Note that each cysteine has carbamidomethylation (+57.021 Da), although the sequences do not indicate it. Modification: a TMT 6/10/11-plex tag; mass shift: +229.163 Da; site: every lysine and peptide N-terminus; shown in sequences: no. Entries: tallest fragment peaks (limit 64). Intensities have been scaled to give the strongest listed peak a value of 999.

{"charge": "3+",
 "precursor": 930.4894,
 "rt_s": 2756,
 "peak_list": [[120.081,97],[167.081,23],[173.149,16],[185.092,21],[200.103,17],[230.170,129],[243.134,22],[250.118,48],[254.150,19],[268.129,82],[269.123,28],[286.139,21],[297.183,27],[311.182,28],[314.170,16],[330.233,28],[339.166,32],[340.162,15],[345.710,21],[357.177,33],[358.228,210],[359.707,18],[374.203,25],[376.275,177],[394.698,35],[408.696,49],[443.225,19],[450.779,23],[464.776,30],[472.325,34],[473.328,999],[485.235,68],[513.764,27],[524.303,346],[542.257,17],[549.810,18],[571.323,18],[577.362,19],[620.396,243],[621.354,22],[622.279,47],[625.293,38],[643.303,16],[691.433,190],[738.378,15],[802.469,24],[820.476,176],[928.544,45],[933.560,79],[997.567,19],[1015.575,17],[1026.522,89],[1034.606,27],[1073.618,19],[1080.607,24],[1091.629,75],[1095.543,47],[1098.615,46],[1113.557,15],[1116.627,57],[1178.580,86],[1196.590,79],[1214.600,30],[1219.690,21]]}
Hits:
* QPS(+79.97)PPPLSTPSTAQGTLEAFPK, secure
Modified residues: phosphorylation on S3
Chemical formula: C117[13C]8H200N27[15N]2O40P
Calculated mass: 2788.4454 Da
Precursor error: +0.3 ppm
Share of listed intensity explained: 82%
Bonds covered: 14 of 21
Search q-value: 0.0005
Source protein: Ubiquitin-associated protein 2a isoform X1 (ubap2a, A0A8M6Z3P0)
Taxon: Danio rerio
Marked peaks: 120.08 (immonium F); 167.08 (int PS-H2O); 185.09 (int PS); 200.10 (int AQ); 230.17 (intact tag); 243.13 (int LE); 268.13 (int STP-H2O); 286.14 (int STP); 314.17 (int LEA); 330.23 (a1); 357.18 (int PSTA); 358.23 (b1); 376.28 (y1); 473.33 (y2); 485.24 (int PSTAQ); 524.30 (b3-H3PO4); 542.26 (int PSTAQG); 620.40 (y3); 621.35 (b4-H3PO4); 622.28 (b3); 691.43 (y4); 802.47 (y5-H2O); 820.48 (y5); 928.54 (b7-H3PO4); 933.56 (y6); 1015.58 (b8-H3PO4); 1026.52 (b7); 1034.61 (y7); 1073.62 (y8-H2O); 1091.63 (y8); 1095.54 (b8-H2O); 1113.56 (b8); 1116.63 (b9-H3PO4); 1196.59 (b9-H2O); 1214.60 (b9); 1219.69 (y9)

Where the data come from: The biological source of the sample is Danio rerio. Sample conditions: material: liver; extract: IMAC phosphopeptide enrichment; tmt mix: wild type and elovl6 knockout livers. The sample was digested using trypsin. Mass spectrometer Q Exactive Plus, fragmentation HCD.